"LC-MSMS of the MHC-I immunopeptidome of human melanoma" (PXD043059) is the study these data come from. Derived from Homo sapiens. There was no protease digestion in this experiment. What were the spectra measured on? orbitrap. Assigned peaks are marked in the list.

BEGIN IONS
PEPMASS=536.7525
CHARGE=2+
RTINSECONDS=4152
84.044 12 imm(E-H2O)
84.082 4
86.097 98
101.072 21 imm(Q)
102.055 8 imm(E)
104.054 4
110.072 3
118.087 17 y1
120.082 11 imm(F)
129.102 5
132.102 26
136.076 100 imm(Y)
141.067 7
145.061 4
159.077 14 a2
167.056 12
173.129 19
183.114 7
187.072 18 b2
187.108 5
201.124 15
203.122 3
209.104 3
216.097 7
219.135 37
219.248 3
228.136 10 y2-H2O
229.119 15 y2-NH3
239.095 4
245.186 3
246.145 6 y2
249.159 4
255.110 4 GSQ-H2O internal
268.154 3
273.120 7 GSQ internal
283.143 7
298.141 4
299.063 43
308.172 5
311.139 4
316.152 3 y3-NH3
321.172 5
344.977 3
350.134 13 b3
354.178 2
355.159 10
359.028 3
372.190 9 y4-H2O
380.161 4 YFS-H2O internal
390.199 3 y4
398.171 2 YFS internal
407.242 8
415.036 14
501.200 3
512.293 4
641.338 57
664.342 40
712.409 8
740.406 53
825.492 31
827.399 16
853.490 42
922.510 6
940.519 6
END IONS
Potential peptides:
  GEYFSVGSQV | very strong
Mods: none
Formula: C48H69N11O17
Calculated mass: 1071.4873 Da
Matched intensity: 30%
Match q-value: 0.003
Source protein: Protein LSM12 (LSM12, Q3MHD2)
Residues: 6-15
Species: Homo sapiens
Residues the ladder does not order: G1-E2, F4-V6, G7-S8